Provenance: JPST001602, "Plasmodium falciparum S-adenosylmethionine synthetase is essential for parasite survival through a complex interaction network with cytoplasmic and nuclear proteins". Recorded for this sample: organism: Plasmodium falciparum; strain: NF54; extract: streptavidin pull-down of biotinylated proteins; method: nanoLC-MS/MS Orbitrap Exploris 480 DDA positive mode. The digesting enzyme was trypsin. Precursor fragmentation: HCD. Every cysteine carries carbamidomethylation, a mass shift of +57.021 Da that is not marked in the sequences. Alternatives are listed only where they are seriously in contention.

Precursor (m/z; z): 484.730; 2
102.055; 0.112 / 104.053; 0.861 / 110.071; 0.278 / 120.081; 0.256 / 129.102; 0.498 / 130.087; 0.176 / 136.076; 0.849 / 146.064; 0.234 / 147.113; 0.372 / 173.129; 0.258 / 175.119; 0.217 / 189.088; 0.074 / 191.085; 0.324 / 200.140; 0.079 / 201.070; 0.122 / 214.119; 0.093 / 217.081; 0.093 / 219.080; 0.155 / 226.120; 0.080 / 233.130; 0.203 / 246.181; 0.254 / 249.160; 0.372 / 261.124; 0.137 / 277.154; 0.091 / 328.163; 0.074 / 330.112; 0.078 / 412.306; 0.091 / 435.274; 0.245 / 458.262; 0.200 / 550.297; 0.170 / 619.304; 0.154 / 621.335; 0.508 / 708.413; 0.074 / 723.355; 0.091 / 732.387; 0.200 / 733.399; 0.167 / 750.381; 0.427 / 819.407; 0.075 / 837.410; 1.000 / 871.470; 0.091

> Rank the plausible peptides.
MSEADFIR (confidence 0.99)

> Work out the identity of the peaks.
175.119: y1; 435.274: y3; 550.297: y4; 621.335: y5; 750.381: y6; 837.410: y7; 219.080: b2; 819.407: y7-H2O; 201.070: b2-H2O; 330.112: b3-H2O; 191.085: a2; 189.088: SE-CO internal; 217.081: SE internal; 102.055: E immonium; 104.053: M immonium; 120.081: F immonium

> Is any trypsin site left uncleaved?
Zero.

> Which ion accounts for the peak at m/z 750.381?
m/z 750.381 is due to y6, that is, the last 6 residues (EADFIR), charge 1+.